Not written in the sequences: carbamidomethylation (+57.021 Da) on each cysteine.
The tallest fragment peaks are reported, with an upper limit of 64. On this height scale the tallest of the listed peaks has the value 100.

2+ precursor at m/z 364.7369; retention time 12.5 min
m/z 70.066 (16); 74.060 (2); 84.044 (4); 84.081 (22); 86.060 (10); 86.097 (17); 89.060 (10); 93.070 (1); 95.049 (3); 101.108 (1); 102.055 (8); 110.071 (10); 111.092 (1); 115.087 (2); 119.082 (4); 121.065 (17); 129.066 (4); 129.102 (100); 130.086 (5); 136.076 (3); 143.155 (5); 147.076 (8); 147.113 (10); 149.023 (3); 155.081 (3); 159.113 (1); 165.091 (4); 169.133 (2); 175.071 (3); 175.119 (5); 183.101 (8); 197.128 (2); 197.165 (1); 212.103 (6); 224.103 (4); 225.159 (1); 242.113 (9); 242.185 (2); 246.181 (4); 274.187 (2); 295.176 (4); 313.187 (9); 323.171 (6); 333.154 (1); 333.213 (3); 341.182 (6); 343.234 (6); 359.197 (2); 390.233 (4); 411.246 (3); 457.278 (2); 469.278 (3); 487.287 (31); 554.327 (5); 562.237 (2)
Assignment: LKPGSVK, 0.98
Formula: C33H61N9O9; Monoisotopic mass: 727.4592 Da; Precursor error: +0.0 ppm; Matched intensity: 58%; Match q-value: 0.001; Neutral mass: 727.459 Da; Stretches of unproven order: L1-K2
Ions assigned:
mz,ion
70.066,imm(P)
84.081,imm(K-NH3)
86.097,imm(L/I)
101.108,imm(K)
129.102,y1-H2O
130.086,y1-NH3
147.113,y1
224.103,internal PGS-H2O
225.159,b2-NH3
242.113,internal PGS
242.185,b2
246.181,y2
333.213,y3
341.182,internal PGSV
390.233,y4
469.278,y5-H2O
487.287,y5

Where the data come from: Taxonomy: Schistosoma mansoni. Recorded for this sample: material: male head; time: adult, 45 days after mouse infection; sex: male. Enzymatic digestion was performed using trypsin.